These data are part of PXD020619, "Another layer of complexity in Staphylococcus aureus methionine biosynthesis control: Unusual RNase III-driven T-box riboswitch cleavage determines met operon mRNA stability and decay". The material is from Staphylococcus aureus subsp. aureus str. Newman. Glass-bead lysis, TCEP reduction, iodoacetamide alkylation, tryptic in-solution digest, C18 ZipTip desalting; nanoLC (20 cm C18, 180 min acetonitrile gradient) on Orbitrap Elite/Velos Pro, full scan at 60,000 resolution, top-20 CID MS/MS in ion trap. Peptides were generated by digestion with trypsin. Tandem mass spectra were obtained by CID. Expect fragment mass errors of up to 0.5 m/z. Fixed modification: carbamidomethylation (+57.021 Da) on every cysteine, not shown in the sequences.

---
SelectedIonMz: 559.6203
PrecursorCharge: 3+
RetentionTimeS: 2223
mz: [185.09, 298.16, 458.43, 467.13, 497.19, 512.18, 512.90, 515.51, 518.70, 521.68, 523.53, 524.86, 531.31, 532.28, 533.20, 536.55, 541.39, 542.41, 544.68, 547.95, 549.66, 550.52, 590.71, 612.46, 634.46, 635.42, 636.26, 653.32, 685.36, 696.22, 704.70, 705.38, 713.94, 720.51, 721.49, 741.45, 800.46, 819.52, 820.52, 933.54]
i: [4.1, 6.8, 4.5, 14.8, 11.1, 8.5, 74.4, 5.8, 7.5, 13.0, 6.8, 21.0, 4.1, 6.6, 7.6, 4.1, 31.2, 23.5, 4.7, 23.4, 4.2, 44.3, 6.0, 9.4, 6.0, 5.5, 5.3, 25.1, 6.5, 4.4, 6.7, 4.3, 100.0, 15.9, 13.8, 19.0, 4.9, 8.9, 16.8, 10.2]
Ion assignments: 185.09 y1 +R(+10), 497.19 y4 +AIQ, 612.46 y5 +D, 741.45 y6 +E, 512.90 y8++ +FK(+8), 685.36 y11++ +TED, 713.94 y12++ +G, 521.68 y13+++ +K(+8), 653.32 b6, 800.46 b7 +F, 533.20 b9++ +K(+8)E, 590.71 b10++ +D
Putative peptide: NK(+8)GTEDFK(+8)EDAIQR(+10)
Estimated confidence: 0.99
Other possibilities: none found
Molecular formula: C51[13C]18H111N13[15N]8O26; Calculated mass: 1675.8376 Da; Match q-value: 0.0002; From protein: Allophanate hydrolase subunit 2 (NWMN_0686, A0A0H3KF20); Organism: Staphylococcus aureus; Observed mass: 1675.839 Da